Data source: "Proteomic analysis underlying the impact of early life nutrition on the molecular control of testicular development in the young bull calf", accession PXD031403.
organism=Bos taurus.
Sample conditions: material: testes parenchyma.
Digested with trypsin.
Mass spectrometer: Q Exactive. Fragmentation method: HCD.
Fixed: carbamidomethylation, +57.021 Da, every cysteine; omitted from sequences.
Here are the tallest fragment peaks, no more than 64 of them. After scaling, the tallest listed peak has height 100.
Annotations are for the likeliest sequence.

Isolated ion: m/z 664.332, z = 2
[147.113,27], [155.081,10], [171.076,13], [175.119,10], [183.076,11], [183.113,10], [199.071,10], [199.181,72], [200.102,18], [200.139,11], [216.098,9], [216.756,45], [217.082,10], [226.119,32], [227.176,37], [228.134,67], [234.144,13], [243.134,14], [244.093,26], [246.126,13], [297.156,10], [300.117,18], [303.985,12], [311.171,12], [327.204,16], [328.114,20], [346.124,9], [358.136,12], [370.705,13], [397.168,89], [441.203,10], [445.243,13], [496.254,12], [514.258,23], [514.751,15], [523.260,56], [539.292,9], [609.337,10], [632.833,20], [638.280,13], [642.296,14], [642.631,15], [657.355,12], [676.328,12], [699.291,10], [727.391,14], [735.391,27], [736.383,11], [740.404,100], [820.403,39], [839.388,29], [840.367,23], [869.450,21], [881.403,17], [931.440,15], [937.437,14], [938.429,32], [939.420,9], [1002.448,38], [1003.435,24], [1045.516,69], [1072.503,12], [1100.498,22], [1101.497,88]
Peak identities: 175.119 y1; 740.404 y7; 370.705 y7++; 869.450 y8; 217.082 b2; 346.124 b3; 199.071 b2-H2O; 328.114 b3-H2O; 441.203 b4-H2O
Assignment: ESELEPLGNSPR
Reliability: 0.90
Modified residues: none
Calculated mass: 1326.6416 Da
Bonds covered: 5 of 11
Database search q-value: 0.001
Neutral mass: 1326.649 Da
Order not shown by the fragments: E1-S2, P6-P11